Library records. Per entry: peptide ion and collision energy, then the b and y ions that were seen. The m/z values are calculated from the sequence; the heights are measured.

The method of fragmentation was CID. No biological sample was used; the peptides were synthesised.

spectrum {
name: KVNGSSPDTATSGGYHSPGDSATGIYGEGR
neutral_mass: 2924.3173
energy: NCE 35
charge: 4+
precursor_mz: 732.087
MZ	relative abundance	label
209.606	3	y4²⁺
228.171	10	b2
232.140	79	y2
287.153	11	b6²⁺
291.138	25	y5²⁺
342.214	34	b3
347.680	25	y6²⁺
361.183	31	y3
376.190	21	y7²⁺
399.235	9	b4
418.204	476	y4
426.714	73	y8²⁺
462.233	5	y9²⁺
479.235	25	b10²⁺
486.267	25	b5
520.574	54	b16³⁺
529.759	56	b11²⁺
549.585	14	b17³⁺
556.253	24	y16³⁺
563.262	38	y11²⁺
573.275	72	b12²⁺
573.299	72	b6
575.261	42	y17³⁺
581.268	890	y5
591.773	17	y12²⁺
594.268	28	y18³⁺
601.786	65	b13²⁺
623.278	53	y19³⁺
630.297	52	b14²⁺
639.285	164	b20³⁺
640.299	56	y13²⁺
656.961	115	y20³⁺
668.296	274	b21³⁺
670.352	71	b7
683.815	76	y14²⁺
691.975	218	b22³⁺
694.352	233	y6
714.323	524	y22³⁺
744.665	137	b24³⁺
751.373	308	y7
752.345	125	y15²⁺
752.665	125	y23³⁺
780.358	66	b16²⁺
785.016	16	y24³⁺
785.379	63	b8
814.026	18	y25³⁺
823.874	90	b17²⁺
833.876	27	y16²⁺
836.714	999	b26³⁺
843.037	24	y26³⁺
852.421	280	y8
862.387	71	y17²⁺
886.427	54	b9
890.898	58	y18²⁺
898.735	151	b28³⁺
900.911	43	b19²⁺
917.742	118	b29³⁺
923.458	41	y9
933.081	18	y29³⁺
957.464	51	b10
958.424	236	b20²⁺
984.938	20	y20²⁺
1001.940	167	b21²⁺
1010.490	38	y10
1020.456	300	y21²⁺
1037.459	258	b22²⁺
1058.511	13	b11
1070.980	9	y22²⁺
1087.983	50	b23²⁺
1116.494	547	b24²⁺
1125.517	6	y11
1128.494	2	y23²⁺
1145.543	15	b12
1177.020	2	y24²⁺
1182.539	4	y12
1202.565	12	b13
1220.536	15	y25²⁺
1254.567	7	b26²⁺
1259.586	13	b14
1279.591	8	y13
1292.563	1	y27²⁺
1347.599	1	b28²⁺
1349.584	2	y28²⁺
1366.623	4	y14
1422.650	3	b15
1559.708	2	b16
}

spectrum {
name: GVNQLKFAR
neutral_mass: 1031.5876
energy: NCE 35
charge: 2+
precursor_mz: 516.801
MZ	relative abundance	label
157.097	31	b2
175.119	76	y1
246.156	93	y2
261.163	2	y4²⁺
271.140	54	b3
317.705	3	y5²⁺
381.735	65	y6²⁺
393.224	549	y3
394.227	87	b7²⁺
399.199	79	b4
438.756	999	y7²⁺
488.290	80	y8²⁺
512.283	1	b5
521.319	185	y4
634.404	373	y5
640.378	9	b6
762.462	136	y6
787.446	42	b7
858.483	49	b8
876.505	179	y7
975.573	1	y8
}

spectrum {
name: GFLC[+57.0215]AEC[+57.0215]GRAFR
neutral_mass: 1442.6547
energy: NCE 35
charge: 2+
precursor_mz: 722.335
MZ	relative abundance	label
205.097	40	b2
318.181	224	b3
322.187	180	y2
383.693	519	y6²⁺
393.224	446	y3
448.214	66	y7²⁺
478.212	61	b4
483.732	241	y8²⁺
526.226	37	b9²⁺
549.249	154	b5
549.326	154	y4
561.745	45	b10²⁺
563.748	445	y9²⁺
606.347	125	y5
620.290	526	y10²⁺
635.279	21	b11²⁺
678.292	307	b6
693.824	235	y11²⁺
766.378	703	y6
838.322	58	b7
895.344	116	b8
895.420	116	y7
966.457	143	y8
1051.445	456	b9
1122.482	250	b10
1126.488	123	y9
1239.572	20	y10
1269.550	999	b11
}

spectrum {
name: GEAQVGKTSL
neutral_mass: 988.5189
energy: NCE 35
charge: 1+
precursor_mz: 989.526
MZ	relative abundance	label
320.182	4	y3
386.167	62	b4
448.277	127	y4
485.235	204	b5
505.298	377	y5
542.257	108	b6
604.366	289	y6
670.352	267	b7
732.425	60	y7
771.400	999	b8
803.462	534	y8
858.432	510	b9
932.505	10	y9
}